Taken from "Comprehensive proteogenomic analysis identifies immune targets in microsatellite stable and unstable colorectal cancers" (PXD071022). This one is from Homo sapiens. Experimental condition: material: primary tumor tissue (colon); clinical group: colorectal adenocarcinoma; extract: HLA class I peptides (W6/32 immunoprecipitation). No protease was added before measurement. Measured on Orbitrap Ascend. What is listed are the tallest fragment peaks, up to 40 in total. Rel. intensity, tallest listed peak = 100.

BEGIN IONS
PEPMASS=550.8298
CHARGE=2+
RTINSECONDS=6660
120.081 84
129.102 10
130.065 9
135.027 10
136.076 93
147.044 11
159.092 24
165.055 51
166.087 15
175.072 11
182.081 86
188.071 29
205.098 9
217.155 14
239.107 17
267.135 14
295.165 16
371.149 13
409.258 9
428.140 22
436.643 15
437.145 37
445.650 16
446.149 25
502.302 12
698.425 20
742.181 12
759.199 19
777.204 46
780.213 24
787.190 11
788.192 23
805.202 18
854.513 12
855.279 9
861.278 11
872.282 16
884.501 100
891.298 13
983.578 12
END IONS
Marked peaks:
217.155,y(2)+ +VV
502.302,b(4)+
698.425,b(6)+ +PV
884.501,b(7)+ +W
983.578,b(8)+ +V
136.076,imm. Y
159.092,imm. W
Proposed peptide: YPKLPVWVV (confidence 0.95)
Modified residues: none
Molecular formula: C57H85N11O11
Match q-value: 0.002
From protein: UPF0489 protein C5orf22 (C5orf22, Q49AR2)
Precursor neutral mass: 1099.645 Da
Order not shown by the fragments: Y1-L4, P5-V6